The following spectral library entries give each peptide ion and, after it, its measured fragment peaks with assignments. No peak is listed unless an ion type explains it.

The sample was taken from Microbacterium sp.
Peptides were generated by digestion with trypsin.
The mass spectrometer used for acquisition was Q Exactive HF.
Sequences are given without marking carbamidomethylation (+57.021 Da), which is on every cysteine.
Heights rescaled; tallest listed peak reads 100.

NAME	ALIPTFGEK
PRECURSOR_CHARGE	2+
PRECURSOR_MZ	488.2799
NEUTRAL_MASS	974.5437
m/z          Height       Ion
======================================
70.066       5            imm P
86.097       100          imm L/I
157.133      45           a2
185.128      58           b2
333.177      5            y3
480.246      14           y4
581.291      5            y5
678.345      59           y6
791.425      5            y7
//
Match confidence: firm, 99%

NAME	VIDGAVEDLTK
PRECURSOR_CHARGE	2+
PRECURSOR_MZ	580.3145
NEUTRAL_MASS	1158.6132
m/z          Height       Ion
======================================
86.097       54           imm L/I
129.102      2            y1-H2O
147.113      2            y1
185.165      100          a2
213.160      21           b2
229.119      3            int. ID
244.093      9            int. DGA
248.160      6            y2
328.188      3            b3
343.161      8            int. DGAV
344.146      3            int. VED
361.245      9            y3
476.271      9            y4
605.315      9            y5
704.385      10           y6
832.440      15           y8
929.455      6            y9-H2O
947.467      56           y9
1060.558     3            y10
//
Match confidence: firm, 99%

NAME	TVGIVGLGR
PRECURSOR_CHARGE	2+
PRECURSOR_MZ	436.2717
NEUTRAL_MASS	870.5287
m/z          Height       Ion
======================================
72.081       3            imm V
86.097       16           imm L/I
173.129      100          a2
175.119      8            y1
201.123      23           b2
258.144      13           b3
402.246      14           y4
501.313      17           y5
671.417      45           y7
//
Match confidence: firm, 99%

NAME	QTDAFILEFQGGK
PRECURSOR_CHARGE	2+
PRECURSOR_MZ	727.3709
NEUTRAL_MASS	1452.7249
m/z          Height       Ion
======================================
120.081      18           imm F
202.118      16           a2
212.106      16           b2-H2O
230.112      16           b2
261.157      58           y3
328.113      21           b3-NH3
372.187      19           y4-NH3
399.151      72           b4-NH3
536.283      65           y5
546.220      19           b5-NH3
658.327      17           b6-H2O
665.327      64           y6
778.411      100          y7
891.498      79           y8
1038.562     26           y9
1224.636     23           y11
//
Match confidence: firm, 99%